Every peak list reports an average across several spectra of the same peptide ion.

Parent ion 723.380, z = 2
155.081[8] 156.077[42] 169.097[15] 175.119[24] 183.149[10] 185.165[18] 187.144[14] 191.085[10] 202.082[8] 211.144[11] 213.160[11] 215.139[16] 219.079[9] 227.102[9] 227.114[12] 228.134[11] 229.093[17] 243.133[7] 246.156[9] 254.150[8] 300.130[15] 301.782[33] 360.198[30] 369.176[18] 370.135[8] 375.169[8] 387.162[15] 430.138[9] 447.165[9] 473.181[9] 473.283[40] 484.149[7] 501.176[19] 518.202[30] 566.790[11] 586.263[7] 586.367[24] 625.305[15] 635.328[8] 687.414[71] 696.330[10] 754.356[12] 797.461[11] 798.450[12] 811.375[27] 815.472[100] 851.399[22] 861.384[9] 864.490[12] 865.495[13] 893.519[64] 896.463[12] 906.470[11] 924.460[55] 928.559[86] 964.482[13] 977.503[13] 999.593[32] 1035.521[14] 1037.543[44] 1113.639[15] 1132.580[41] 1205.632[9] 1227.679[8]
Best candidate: MSNNALQTIINAR (high)
Modified residues: none; Elemental formula: C59H104N20O20S; Monoisotopic mass: 1444.7456 Da; Matched intensity: 49%; Protein match: Cytosine deaminase (codA, P25524); Position in protein: 1-13; Protein's organism: Escherichia coli
Fragment assignments: 175.119 y1, 187.144 int. TI-CO, 191.085 a2, 202.082 int. SN, 215.139 int. TI, 219.079 b2, 228.134 int. IN, 229.093 int. NN, 246.156 y2, 300.130 int. NNA, 360.198 y3, 387.162 int. SNNA, 430.138 b4-NH3, 447.165 b4, 473.283 y4, 501.176 b5-NH3, 518.202 b5, 586.367 y5, 687.414 y6, 797.461 y7-H2O, 798.450 y7-NH3, 815.472 y7, 928.559 y8, 999.593 y9, 1113.639 y10, 1227.679 y11

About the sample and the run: The sample material stems from Escherichia coli. Fragmentation: HCD.